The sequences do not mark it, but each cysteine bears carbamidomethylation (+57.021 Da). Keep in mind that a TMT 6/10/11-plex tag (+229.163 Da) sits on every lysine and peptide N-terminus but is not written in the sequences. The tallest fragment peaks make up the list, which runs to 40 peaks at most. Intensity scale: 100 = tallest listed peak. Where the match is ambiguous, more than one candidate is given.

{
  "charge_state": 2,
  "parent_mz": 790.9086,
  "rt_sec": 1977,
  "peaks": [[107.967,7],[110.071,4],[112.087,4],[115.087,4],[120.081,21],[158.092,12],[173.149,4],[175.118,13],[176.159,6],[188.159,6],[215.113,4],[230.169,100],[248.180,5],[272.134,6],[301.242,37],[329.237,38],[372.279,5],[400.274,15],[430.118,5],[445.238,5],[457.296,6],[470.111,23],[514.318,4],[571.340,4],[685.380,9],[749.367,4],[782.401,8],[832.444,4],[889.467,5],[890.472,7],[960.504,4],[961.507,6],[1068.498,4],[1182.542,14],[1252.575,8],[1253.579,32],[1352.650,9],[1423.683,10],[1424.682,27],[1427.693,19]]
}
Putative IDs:
  VAGGGGGFGAAGGFGGR | 99%
Formula: C66[13C]4H106N21[15N]O20
Theoretical neutral mass: 1579.8058 Da
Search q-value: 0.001
Neutral mass: 1579.803 Da
Peptide ends: one end was not made by the enzyme
Residues whose order the peaks leave open: A11-G16
Peaks accounted for: 175.12 y1; 749.37 y9; 1252.58 y16; 329.24 b1; 400.27 b2; 457.30 b3; 514.32 b4; 571.34 b5; 685.38 b7; 832.44 b8; 889.47 b9; 960.50 b10; 158.09 y1-NH3; 215.11 y2-NH3; 272.13 y3-NH3; 301.24 a1; 372.28 a2; 782.40 parent-NH3++; 112.09 immonium R-NH3; 120.08 immonium F; 230.17 intact tag

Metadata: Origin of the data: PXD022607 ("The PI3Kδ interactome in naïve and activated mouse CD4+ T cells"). The sample material stems from Mus musculus. Experimental condition: material: CD4+ T cell blasts; extract: streptavidin affinity purification; mixed: p110δ-AviTag vs control pull-down, unstimulated vs TCR-stimulated. Protease used: trypsin. Fragmentation was carried out by HCD, with Q Exactive Plus as the instrument.